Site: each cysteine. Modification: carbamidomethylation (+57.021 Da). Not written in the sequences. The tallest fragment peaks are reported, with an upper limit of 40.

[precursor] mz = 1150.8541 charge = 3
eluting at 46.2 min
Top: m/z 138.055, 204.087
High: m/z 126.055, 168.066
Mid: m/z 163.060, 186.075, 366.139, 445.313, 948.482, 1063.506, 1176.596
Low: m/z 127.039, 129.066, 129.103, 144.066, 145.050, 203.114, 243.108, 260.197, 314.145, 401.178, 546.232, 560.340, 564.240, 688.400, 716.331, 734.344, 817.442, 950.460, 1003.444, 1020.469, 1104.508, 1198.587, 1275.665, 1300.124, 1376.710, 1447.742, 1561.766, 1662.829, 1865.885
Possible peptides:
- AGGQSYGLTN(HexNAc2Hex4)ATVIDMEQDGKIK (90%)
PTMs: an N-glycan of composition HexNAc2Hex4 on N10 | Chemical formula: C141H232N30O67S | Calculated monoisotopic mass: 3449.5390 Da | Precursor error: +0.4 ppm | Intensity explained: 85% | Backbone bonds with an ion: 16 of 22 | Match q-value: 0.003 | Protein match: Aspergillopepsin-2 (IFM60648_03537, A0ABQ1A2B5) | Measured neutral mass: 3449.540 Da
Peak labels: 129.066 is b2+, 129.103 is y1-H2O+, 138.055 is HexNAc fragment, 144.066 is HexNAc fragment, 168.066 is HexNAc-2H2O, 186.075 is HexNAc-H2O, 204.087 is HexNAc, 243.108 is internal GGQ, 260.197 is y2+, 314.145 is b4+, 366.139 is HexHexNAc, 401.178 is b5+, 445.313 is y4+, 546.232 is b6-H2O+, 560.340 is y5+, 564.240 is b6+, 688.400 is y6+, 716.331 is b8-H2O+, 734.344 is b8+, 817.442 is y7+, 948.482 is y8+, 1003.444 is b11-NH3+, 1020.469 is b11+, 1063.506 is y9+, 1176.596 is y10+, 1198.587 is Y0++, 1275.665 is y11+, 1300.124 is Y1++, 1376.710 is y12+, 1447.742 is y13+, 1662.829 is y15+

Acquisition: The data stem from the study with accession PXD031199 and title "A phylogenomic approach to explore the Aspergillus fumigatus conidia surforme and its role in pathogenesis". Protease: trypsin. The spectra were recorded on Q Exactive HF.